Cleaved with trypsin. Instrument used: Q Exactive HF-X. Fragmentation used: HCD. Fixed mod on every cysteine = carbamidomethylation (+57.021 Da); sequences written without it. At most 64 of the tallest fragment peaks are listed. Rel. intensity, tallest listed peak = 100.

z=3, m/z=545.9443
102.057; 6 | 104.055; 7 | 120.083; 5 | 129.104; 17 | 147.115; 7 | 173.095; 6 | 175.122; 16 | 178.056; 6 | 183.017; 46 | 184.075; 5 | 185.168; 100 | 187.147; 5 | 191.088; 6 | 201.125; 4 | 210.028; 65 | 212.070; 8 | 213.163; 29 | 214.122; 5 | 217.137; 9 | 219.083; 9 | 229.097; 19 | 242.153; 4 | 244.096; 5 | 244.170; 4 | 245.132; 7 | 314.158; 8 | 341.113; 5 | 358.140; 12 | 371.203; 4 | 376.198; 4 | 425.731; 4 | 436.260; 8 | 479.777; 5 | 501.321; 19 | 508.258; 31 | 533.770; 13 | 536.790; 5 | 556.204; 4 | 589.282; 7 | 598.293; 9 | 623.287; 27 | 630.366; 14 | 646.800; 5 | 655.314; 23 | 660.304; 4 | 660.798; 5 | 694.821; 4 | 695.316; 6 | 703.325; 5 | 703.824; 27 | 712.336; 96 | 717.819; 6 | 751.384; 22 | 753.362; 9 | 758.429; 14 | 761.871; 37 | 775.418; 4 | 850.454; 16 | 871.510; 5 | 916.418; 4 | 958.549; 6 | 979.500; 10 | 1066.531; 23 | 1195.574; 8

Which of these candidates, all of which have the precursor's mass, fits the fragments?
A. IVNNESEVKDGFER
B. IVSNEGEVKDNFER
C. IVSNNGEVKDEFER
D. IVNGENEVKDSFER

Answer: A

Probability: 0.99
Fragment ions:
102.057  imm. E
120.083  imm. F
175.122  y1
185.168  a2
213.163  b2
214.122  internal VN
229.097  internal NN
244.096  internal NE
358.140  internal NNE
376.198  y6²⁺
425.731  y7²⁺
508.258  y4
533.770  y9²⁺
589.282  y10-H2O²⁺
598.293  y10²⁺
623.287  y5
646.800  y11-NH3²⁺
655.314  y11²⁺
703.325  y12-H2O²⁺
703.824  y12-NH3²⁺
712.336  y12²⁺
751.384  y6
753.362  y13-NH3²⁺
761.871  y13²⁺
850.454  y7
979.500  y8
1066.531  y9
1195.574  y10